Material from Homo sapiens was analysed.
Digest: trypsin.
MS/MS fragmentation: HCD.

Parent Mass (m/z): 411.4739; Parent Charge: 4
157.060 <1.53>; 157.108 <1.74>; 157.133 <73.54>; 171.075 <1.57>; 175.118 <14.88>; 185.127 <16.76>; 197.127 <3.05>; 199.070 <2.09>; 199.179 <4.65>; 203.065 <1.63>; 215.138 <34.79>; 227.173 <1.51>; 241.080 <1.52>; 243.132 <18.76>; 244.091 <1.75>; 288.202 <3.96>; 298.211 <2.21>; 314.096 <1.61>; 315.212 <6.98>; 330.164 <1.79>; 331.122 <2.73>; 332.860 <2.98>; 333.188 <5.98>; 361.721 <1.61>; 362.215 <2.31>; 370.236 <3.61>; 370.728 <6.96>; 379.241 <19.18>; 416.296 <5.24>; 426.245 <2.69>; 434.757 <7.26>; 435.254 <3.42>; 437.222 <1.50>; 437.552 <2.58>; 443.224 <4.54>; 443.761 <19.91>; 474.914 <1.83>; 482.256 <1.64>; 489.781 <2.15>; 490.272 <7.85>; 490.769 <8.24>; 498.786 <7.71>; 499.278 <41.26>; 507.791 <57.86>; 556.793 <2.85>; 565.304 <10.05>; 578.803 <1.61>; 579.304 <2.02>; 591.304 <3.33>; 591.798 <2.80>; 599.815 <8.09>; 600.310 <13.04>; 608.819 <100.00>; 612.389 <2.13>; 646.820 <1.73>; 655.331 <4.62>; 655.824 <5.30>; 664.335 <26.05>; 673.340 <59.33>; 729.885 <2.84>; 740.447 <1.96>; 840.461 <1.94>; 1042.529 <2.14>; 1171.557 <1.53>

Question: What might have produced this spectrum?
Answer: AIIESDQEQGRKLR
P(correct): 99%
Could also be: none in contention

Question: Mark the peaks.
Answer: 175.118 = y1+ +R, 288.202 = y2+ +L, 416.296 = y3+ +K, 315.212 = y5++ +GR, 379.241 = y6++ +Q, 443.761 = y7++ +E, 507.791 = y8++ +Q, 565.304 = y9++ +D, 608.819 = y10++ +S, 673.340 = y11++ +E, 729.885 = y12++ +I, 185.127 = b2+ +AI, 298.211 = b3+ +I, 157.108 = y1-H2O+, 612.389 = y5-NH3+, 740.447 = y6-NH3+, 370.728 = y6-NH3++, 434.757 = y7-H2O++, 498.786 = y8-H2O++, 499.278 = y8-NH3++, 556.793 = y9-NH3++, 599.815 = y10-H2O++, 600.310 = y10-NH3++, 664.335 = y11-H2O++, 157.133 = a2+, 199.179 = int. II-CO, 203.065 = int. SD, 215.138 = int. IE-CO, 227.173 = int. II, 243.132 = int. IE, 244.091 = int. DQ, 330.164 = int. IES, 331.122 = int. SDQ

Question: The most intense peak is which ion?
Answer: What appears at m/z 608.819 is y10++, namely the last 10 residues (SDQEQGRKLR), charge 2+.

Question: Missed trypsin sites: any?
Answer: Missed sites: 2, after R11 and K12.